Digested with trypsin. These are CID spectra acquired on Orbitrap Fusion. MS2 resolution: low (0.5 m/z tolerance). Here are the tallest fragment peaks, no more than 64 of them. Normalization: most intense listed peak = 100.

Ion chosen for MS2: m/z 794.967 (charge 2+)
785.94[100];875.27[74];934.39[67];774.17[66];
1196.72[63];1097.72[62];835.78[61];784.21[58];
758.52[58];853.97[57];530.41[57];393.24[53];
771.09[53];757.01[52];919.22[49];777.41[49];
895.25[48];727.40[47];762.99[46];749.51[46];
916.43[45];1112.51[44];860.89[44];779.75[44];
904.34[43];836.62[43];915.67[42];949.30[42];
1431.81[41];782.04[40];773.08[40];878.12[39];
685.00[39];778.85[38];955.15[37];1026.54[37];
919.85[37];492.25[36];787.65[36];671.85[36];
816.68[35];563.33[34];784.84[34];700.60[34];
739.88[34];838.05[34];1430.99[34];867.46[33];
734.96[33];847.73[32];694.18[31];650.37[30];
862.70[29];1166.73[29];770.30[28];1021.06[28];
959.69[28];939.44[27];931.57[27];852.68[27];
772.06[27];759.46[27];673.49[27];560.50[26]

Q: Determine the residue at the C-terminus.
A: Arginine, symbol R.

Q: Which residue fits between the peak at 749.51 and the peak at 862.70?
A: Observed difference: 113.19. Matching residue: leucine or isoleucine (L/I). Residue mass: 113.08.

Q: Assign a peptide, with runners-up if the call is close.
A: (tmt)-YVASVLGLTPSPR
Est. probability: 99%

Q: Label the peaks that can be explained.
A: precursor-H2O^2 (785.94), y12 (1196.72), y11 (1097.72), b1 (393.24), y7 (727.40), b5 (749.51), y10 (1026.54), b2 (492.25), b3 (563.33), b4 (650.37), b6 (862.70), y9 (939.44)

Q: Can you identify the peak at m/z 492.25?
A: The peak at m/z 492.25 is b2: the first 2 residues (YV), charge 1+.

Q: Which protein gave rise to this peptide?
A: RANBP2-like and GRIP domain-containing protein 5/6 (RGPD5, Q99666), residues 11 to 23; number of other genes with the same peptide: 1.